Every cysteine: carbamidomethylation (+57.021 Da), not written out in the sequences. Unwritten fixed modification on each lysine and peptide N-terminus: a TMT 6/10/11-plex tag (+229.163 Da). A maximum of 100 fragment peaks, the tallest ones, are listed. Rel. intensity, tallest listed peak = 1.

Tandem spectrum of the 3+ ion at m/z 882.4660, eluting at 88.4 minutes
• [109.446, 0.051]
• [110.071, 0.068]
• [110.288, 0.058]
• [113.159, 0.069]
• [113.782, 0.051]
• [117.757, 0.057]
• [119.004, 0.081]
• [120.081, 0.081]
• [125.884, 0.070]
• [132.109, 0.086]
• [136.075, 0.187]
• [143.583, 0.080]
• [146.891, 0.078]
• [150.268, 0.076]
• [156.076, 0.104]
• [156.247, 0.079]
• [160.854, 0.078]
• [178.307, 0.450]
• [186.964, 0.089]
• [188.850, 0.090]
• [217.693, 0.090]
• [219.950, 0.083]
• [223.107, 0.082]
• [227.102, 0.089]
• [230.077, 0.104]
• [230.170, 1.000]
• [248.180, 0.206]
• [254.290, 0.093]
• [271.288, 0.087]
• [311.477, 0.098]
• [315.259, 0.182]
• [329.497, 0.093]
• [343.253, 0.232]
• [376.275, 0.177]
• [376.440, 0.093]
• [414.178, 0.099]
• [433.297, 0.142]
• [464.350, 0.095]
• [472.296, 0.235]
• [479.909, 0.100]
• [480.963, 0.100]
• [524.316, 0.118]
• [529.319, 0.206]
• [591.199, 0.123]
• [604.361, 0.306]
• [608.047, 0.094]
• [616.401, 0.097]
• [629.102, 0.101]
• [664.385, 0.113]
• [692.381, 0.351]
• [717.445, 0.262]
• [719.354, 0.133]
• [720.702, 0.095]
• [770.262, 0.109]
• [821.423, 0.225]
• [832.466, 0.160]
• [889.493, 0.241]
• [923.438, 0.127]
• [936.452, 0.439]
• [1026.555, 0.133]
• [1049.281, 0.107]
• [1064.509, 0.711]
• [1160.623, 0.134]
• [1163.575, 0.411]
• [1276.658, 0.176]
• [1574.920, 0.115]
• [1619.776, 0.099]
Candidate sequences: {"IEGYEDQVLITEHGDLGNGK": "confident"}
Mods: only the fixed ones
Chemical formula: C110[13C]8H187N27[15N]2O39
Mass error: +0.4 ppm
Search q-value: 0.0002
Source protein: F-actin-capping protein subunit alpha-2 (Capza2, P47754)
Precursor neutral mass: 2644.376 Da
Marked peaks:
230.170 → whole tag
1064.509 → b7
936.452 → b6
1163.575 → b8
692.381 → b4
604.361 → y4
717.445 → y5
889.493 → y7
472.296 → b2
343.253 → b1
821.423 → b5
529.319 → b3
136.075 → imm(Y)
315.259 → a1
376.275 → y1
1276.658 → b9
832.466 → y6
433.297 → y2
1026.555 → y8
664.385 → a4
110.071 → imm(H)

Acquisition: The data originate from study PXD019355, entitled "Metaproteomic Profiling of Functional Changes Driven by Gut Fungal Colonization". The biological source of the sample is Mus musculus. Experimental condition: material: jejunal tissue. Peptides were generated by digestion with trypsin. Tandem mass spectra were obtained on Orbitrap Fusion Lumos by means of HCD fragmentation.